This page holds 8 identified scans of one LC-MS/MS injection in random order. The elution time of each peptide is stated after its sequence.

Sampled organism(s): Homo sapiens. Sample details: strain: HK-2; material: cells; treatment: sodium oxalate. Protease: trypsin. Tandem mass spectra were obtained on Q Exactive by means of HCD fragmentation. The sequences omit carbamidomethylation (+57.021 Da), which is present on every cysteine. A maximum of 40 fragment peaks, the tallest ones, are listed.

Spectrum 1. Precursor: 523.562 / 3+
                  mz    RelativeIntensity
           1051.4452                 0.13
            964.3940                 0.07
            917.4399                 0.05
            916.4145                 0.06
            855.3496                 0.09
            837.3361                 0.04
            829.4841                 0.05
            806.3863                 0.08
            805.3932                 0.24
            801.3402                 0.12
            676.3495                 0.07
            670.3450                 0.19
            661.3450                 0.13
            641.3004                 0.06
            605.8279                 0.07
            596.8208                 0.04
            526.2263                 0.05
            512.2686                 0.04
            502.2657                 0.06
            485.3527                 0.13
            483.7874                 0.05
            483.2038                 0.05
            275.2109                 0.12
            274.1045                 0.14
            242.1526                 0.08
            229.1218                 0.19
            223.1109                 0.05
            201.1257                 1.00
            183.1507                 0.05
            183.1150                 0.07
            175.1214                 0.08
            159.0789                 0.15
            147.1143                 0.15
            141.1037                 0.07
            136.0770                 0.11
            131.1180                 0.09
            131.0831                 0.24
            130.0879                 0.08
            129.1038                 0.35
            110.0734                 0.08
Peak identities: 131.08 -> a2, 159.08 -> b2, 274.10 -> b3, 1051.45 -> y8, 801.34 -> y6, 136.08 -> imm. Y, 110.07 -> imm. H, 175.12 -> y1, 964.39 -> y7, 641.30 -> y5, 526.23 -> y8++, 512.27 -> y4
Candidate: SADLMSYCEEHAR
Confidence: almost certain
Other candidates: n/a
Eluted at 19.9 min

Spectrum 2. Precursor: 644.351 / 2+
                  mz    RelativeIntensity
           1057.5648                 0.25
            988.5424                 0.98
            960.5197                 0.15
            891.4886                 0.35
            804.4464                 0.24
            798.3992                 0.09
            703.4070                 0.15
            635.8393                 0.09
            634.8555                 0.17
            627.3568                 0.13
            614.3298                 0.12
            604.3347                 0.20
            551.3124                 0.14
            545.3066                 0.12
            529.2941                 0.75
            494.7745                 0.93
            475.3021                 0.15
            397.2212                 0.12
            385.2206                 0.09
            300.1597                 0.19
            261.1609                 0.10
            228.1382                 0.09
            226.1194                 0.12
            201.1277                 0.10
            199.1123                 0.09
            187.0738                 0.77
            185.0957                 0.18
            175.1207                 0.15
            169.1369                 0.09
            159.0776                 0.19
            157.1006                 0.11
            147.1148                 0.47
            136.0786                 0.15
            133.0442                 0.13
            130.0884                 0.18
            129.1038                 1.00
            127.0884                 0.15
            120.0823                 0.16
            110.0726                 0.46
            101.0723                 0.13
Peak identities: 129.10 -> y1-H2O, 988.54 -> y9, 494.77 -> y9++, 187.07 -> b2, 147.11 -> y1, 891.49 -> y8, 804.45 -> y7, 604.33 -> y5, 159.08 -> a2, 300.16 -> b3, 130.09 -> y1-NH3, 185.10 -> internal PS, 703.41 -> y6, 551.31 -> y10++, 101.07 -> imm. Q, 157.10 -> internal PS-CO, 201.13 -> internal TV, 635.84 -> parent-NH3++
Candidate: GELPSTVESLQK
Confidence: almost certain
Other candidates: n/a
Eluted at 28.7 min

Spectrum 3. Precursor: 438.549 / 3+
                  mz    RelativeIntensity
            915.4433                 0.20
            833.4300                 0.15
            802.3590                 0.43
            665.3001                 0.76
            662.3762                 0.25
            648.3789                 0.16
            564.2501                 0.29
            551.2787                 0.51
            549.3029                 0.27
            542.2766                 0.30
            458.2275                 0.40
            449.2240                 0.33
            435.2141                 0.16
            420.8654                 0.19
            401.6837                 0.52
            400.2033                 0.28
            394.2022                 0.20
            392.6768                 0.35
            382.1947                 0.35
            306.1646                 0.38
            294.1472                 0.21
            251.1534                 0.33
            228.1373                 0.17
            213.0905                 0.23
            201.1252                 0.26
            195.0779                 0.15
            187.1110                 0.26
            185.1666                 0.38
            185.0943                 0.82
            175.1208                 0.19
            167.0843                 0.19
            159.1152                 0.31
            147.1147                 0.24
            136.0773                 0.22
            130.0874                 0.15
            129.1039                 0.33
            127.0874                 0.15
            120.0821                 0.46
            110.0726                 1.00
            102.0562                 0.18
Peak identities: 110.07 -> imm. H, 185.09 -> a2, 665.30 -> y5, 401.68 -> y6++, 551.28 -> y9++, 802.36 -> y6, 458.23 -> y7++, 306.16 -> y2, 392.68 -> y6-H2O++, 449.22 -> y7-H2O++, 251.15 -> internal LH, 159.12 -> internal SV-CO, 542.28 -> y9-H2O++, 564.25 -> y4, 400.20 -> y10+++, 187.11 -> internal SV, 213.09 -> b2, 915.44 -> y7, 175.12 -> y1, 102.06 -> imm. E, 195.08 -> b2-H2O
Candidate: DPSVLHTEEMR
Confidence: almost certain
Other candidates: n/a
Eluted at 20.1 min

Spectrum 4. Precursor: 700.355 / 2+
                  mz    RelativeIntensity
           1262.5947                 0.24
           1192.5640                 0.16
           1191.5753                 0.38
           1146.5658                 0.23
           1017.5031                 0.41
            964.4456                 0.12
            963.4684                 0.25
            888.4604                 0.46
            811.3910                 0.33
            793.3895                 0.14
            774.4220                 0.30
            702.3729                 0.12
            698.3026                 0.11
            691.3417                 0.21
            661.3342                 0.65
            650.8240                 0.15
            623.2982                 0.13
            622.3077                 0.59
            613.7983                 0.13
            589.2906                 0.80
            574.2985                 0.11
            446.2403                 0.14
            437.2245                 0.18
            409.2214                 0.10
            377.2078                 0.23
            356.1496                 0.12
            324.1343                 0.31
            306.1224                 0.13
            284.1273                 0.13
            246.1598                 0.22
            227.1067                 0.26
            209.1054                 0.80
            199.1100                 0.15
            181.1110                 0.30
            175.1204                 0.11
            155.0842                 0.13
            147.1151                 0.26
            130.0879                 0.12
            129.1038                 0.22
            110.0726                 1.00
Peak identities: 661.33 -> y6, 622.31 -> y11++, 888.46 -> y8, 1017.50 -> y9, 774.42 -> y7, 1146.57 -> y10, 246.16 -> y2, 129.10 -> a2, 691.34 -> parent-H2O++, 650.82 -> y12++, 446.24 -> y4, 284.13 -> internal GPE, 613.80 -> y11-NH3++, 356.15 -> internal PEE, 574.30 -> y5, 175.12 -> y1
Candidate: VGPEENLSQAEAR
Confidence: almost certain
Other candidates: n/a
Eluted at 19.3 min

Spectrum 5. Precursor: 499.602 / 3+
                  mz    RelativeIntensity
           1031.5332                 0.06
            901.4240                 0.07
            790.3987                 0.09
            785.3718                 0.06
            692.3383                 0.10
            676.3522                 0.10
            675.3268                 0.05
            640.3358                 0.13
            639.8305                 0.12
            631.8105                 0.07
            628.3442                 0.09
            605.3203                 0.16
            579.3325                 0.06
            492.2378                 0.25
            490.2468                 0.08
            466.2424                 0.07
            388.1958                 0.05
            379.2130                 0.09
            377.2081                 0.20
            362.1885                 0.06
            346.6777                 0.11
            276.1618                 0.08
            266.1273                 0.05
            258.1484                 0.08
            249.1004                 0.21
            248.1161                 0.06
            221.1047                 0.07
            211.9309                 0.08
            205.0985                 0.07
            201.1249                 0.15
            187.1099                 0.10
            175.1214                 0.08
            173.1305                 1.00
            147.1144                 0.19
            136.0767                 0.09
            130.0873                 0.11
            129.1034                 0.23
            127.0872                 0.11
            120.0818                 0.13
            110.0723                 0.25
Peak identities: 173.13 -> a2, 110.07 -> imm. H, 492.24 -> y4, 129.10 -> y1-H2O, 377.21 -> y3, 147.11 -> y1, 605.32 -> y5, 201.12 -> b2, 640.34 -> y11-NH3++, 639.83 -> y11-H2O++, 130.09 -> y1-NH3, 676.35 -> y6, 379.21 -> internal IQH, 790.40 -> y7, 276.16 -> y2, 258.15 -> y2-H2O, 901.42 -> y8-NH3, 466.24 -> b4, 1031.53 -> y9, 579.33 -> b5, 266.13 -> internal QH
Candidate: SIQHIQNAIDTEK
Confidence: almost certain
Other candidates: n/a
Eluted at 18.9 min

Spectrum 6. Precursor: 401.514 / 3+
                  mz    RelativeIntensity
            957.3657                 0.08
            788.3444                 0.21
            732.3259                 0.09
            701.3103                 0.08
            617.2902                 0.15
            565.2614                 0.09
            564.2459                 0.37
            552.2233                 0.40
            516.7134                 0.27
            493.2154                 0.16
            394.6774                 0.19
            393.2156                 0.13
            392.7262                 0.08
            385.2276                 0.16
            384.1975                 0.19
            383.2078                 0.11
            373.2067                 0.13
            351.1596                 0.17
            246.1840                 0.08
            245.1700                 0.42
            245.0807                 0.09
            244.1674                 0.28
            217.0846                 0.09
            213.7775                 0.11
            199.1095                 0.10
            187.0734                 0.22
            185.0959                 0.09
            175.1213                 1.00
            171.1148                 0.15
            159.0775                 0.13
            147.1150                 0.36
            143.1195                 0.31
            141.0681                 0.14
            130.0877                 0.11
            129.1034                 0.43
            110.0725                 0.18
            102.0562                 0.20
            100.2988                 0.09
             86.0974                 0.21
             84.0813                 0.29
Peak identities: 129.10 -> y1-H2O, 552.22 -> y10++, 564.25 -> y5, 147.12 -> y1, 143.12 -> a2, 84.08 -> imm. K-NH3, 516.71 -> y9++, 788.34 -> y7, 102.06 -> imm. E, 394.68 -> y7++, 110.07 -> imm. H, 351.16 -> y6++, 493.22 -> y4, 171.11 -> b2, 130.09 -> y1-NH3, 701.31 -> y6
Candidate: VADESHAGCEK
Confidence: almost certain
Other candidates: n/a
Eluted at 10.9 min

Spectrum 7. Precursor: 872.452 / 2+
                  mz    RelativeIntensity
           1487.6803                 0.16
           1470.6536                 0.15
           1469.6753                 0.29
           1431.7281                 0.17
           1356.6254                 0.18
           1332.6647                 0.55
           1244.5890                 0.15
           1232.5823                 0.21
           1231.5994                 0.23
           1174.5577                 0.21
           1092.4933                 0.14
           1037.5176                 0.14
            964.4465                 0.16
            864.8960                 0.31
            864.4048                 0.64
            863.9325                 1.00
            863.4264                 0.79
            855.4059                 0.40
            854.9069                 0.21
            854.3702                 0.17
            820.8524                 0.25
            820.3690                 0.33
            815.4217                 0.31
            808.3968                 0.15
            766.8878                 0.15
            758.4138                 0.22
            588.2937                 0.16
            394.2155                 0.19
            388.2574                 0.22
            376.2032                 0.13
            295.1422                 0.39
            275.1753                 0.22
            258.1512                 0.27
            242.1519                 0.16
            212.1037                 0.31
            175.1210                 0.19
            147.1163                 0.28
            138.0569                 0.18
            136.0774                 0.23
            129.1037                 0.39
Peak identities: 863.93 -> parent-NH3++, 863.43 -> parent-H2O++, 1332.66 -> y11, 129.10 -> y1-H2O, 295.14 -> b3-H2O, 815.42 -> y14++, 212.10 -> b2, 1469.68 -> b13, 136.08 -> imm. Y, 1231.60 -> y10, 388.26 -> y3, 275.18 -> y2, 394.22 -> b4-H2O, 1356.63 -> b12, 1431.73 -> y12, 964.45 -> b9, 242.15 -> internal LQ, 766.89 -> y13++, 1037.52 -> y8, 1092.49 -> b10
Candidate: NPTVTGHQEQTYLQK
Confidence: almost certain
Other candidates: n/a
Eluted at 17.7 min

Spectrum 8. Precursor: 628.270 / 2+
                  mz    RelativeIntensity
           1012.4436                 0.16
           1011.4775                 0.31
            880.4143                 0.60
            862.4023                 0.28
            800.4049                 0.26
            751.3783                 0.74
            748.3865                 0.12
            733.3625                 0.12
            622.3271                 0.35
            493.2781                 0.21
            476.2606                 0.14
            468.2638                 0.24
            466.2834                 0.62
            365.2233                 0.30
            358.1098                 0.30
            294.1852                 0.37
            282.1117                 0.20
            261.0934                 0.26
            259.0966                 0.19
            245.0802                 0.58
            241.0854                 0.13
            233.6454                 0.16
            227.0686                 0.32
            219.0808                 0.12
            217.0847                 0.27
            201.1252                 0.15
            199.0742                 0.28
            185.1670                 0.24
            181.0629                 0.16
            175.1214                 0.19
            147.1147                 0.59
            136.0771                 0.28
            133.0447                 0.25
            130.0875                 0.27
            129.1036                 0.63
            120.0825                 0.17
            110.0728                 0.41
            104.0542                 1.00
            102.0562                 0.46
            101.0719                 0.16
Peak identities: 104.05 -> imm. M, 751.38 -> y6, 129.10 -> y1-H2O, 880.41 -> y7, 147.11 -> y1, 245.08 -> b2, 102.06 -> a1, 294.19 -> y2, 622.33 -> y5, 227.07 -> b2-H2O, 365.22 -> y3, 358.11 -> b3-H2O, 862.40 -> y7-H2O, 130.09 -> y1-NH3, 217.08 -> a2, 261.09 -> internal ME, 493.28 -> y4, 259.10 -> internal EE, 120.08 -> imm. F, 101.07 -> imm. Q, 476.26 -> y4-NH3, 241.09 -> internal EE-H2O, 733.36 -> y6-H2O
Candidate: EDMEEEQAFK
Confidence: almost certain
Other candidates: n/a
Eluted at 19.7 min